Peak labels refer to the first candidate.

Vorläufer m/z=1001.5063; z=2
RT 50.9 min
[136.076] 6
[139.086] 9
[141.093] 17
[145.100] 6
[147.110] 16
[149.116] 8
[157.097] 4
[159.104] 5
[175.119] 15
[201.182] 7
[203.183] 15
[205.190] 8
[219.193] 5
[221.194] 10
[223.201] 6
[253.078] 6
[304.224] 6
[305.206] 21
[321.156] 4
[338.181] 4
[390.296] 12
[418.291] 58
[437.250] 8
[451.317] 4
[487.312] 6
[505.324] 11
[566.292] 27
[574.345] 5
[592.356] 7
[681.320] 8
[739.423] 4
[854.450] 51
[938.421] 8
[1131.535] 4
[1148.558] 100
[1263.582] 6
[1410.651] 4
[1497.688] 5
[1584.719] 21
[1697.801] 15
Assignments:
ion	m/z
y1	175.119
y2	338.181
y3	437.250
y4	566.292
y5	681.320
y8	938.421
y10	1148.558
y11	1263.582
y12	1410.651
y13	1497.688
y14	1584.719
b1	418.291
b2	505.324
b3	592.356
b4	739.423
b5	854.450
y2-NH3	321.156
y10-NH3	1131.535
b2-H2O	487.312
b3-H2O	574.345
a1	390.296
imm Y	136.076
Peptide matches:
#1 (itraq8)-ISSFDPLGAEDEVYR | 0.99
Modifications: an iTRAQ 8-plex tag on the N-terminus
Elemental formula: C82[13C]7H136N21[15N]O30
Intensity explained: 69%
Bonds covered: 11 of 14
From protein: VCBS repeat-containing protein (C7M84_000902, A0A423TV81)
Protein's organism: Penaeus vannamei
Precursor neutral mass: 2000.998 Da
Termini: one end was not made by the enzyme
Residues whose order the peaks leave open: P6-L7, G8-E10

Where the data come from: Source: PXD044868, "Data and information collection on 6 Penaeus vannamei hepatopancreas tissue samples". organism=Penaeus vannamei. Conditions of this sample: material: hepatopancreas; treatment: white spot syndrome virus infection; time: 12 h post infection. Proteins were digested with trypsin. The mass spectrometer was Q Exactive HF.